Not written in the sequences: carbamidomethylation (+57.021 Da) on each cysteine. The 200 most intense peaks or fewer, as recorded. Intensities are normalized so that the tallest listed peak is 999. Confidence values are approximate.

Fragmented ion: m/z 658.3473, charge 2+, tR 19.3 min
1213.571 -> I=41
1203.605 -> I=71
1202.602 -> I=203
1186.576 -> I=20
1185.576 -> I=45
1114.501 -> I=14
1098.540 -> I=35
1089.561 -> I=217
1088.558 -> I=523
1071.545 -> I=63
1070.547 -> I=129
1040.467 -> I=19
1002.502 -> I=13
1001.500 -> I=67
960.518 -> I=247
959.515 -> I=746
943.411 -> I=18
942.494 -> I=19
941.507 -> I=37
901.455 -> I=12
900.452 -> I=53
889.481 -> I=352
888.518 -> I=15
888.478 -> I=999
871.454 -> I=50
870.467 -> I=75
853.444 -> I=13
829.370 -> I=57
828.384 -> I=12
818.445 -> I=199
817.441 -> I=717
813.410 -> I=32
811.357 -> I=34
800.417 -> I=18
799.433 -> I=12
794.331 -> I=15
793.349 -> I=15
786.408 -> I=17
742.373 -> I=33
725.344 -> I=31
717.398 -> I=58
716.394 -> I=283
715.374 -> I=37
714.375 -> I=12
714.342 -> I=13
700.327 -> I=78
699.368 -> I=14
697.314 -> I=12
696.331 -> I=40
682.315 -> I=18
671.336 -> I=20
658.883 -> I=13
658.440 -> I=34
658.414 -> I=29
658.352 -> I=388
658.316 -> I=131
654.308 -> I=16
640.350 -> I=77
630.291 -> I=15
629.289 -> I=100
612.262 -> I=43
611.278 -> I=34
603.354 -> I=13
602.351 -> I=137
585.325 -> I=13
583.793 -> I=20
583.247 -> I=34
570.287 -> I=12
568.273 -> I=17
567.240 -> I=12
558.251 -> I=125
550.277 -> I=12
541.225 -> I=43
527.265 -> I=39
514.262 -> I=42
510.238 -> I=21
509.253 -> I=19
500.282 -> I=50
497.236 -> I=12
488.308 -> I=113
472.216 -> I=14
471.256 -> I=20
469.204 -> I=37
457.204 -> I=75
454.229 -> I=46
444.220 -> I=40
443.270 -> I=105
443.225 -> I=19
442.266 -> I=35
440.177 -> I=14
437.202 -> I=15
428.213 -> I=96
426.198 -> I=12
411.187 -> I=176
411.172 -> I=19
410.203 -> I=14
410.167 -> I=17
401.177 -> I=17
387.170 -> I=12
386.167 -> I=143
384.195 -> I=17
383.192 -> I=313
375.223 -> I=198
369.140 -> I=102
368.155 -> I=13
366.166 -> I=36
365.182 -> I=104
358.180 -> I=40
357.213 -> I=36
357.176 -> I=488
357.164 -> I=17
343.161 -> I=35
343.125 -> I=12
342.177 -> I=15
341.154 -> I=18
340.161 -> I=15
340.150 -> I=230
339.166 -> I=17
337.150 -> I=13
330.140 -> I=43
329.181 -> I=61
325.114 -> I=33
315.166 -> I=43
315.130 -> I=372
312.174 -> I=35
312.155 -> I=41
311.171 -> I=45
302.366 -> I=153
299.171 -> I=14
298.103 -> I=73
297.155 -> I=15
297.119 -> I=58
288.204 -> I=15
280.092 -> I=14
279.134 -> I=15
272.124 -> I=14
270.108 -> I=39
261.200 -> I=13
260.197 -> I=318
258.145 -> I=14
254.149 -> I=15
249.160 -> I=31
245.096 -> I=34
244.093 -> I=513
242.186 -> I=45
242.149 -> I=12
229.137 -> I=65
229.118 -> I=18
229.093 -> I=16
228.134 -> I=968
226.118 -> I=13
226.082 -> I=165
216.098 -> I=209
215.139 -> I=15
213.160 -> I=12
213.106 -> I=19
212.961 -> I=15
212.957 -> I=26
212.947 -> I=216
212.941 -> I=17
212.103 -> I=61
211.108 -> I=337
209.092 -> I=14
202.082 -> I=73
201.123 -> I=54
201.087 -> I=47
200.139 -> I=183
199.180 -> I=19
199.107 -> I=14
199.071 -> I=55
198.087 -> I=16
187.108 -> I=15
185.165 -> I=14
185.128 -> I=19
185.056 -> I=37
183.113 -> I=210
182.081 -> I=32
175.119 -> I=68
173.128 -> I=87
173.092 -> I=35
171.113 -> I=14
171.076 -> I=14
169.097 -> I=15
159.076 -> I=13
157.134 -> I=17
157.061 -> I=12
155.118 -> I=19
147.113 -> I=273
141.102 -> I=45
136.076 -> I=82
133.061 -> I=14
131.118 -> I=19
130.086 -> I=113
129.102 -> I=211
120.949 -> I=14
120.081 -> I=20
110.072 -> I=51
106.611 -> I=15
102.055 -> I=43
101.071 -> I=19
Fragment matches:
m/z 147.113: y1
m/z 260.197: y2
m/z 375.223: y3
m/z 488.308: y4
m/z 602.351: y5
m/z 716.394: y6
m/z 817.441: y7
m/z 888.478: y8
m/z 959.515: y9
m/z 1088.558: y10
m/z 1202.602: y11
m/z 228.134: b2
m/z 357.176: b3
m/z 428.213: b4
m/z 714.342: b7
m/z 828.384: b8
m/z 129.102: y1-H2O
m/z 130.086: y1-NH3
m/z 242.186: y2-H2O
m/z 357.213: y3-H2O
m/z 585.325: y5-NH3
m/z 699.368: y6-NH3
m/z 799.433: y7-H2O
m/z 800.417: y7-NH3
m/z 870.467: y8-H2O
m/z 871.454: y8-NH3
m/z 941.507: y9-H2O
m/z 942.494: y9-NH3
m/z 471.256: y9-H2O 2+
m/z 1070.547: y10-H2O
m/z 1185.576: y11-NH3
m/z 211.108: b2-NH3
m/z 339.166: b3-H2O
m/z 340.150: b3-NH3
m/z 410.203: b4-H2O
m/z 411.187: b4-NH3
m/z 696.331: b7-H2O
m/z 697.314: b7-NH3
m/z 811.357: b8-NH3
m/z 200.139: a2
m/z 329.181: a3
m/z 173.092: internal AT
m/z 198.087: internal TN-H2O
m/z 201.087: internal EA
m/z 201.123: internal LD-CO
m/z 216.098: internal TN
m/z 226.082: internal NE-H2O
m/z 229.093: internal NN
m/z 229.118: internal LD
m/z 244.093: internal NE
m/z 272.124: internal EAA
m/z 297.119: internal NEA-H2O
m/z 315.130: internal NEA
m/z 330.140: internal TNN
m/z 342.177: internal NNL
m/z 343.161: internal NLD
m/z 386.167: internal NEAA
m/z 401.177: internal ATNN
m/z 443.225: internal TNNL
m/z 457.204: internal NNLD
m/z 102.055: Imm-E
m/z 229.137: b2 isotope
m/z 245.096: internal NE isotope
m/z 261.200: y2 isotope
m/z 341.154: b3-NH3 isotope
m/z 358.180: b3 isotope
m/z 387.170: internal NEAA isotope
m/z 603.354: y5 isotope
m/z 717.398: y6 isotope
m/z 818.445: y7 isotope
m/z 889.481: y8 isotope
m/z 960.518: y9 isotope
m/z 1071.545: y10-H2O isotope
m/z 1089.561: y10 isotope
m/z 1186.576: y11-NH3 isotope
m/z 1203.605: y11 isotope
First choice: INEAATNNLDIK, probability 0.99
Explained intensity: 69% | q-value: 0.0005 | Observed mass: 1314.680 Da | Stretches of unproven order: none

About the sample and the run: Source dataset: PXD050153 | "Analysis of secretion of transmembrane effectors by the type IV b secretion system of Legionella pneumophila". Sample source (organism): Legionella pneumophila. The protease here was trypsin. Instrument = Q Exactive; fragmentation = HCD.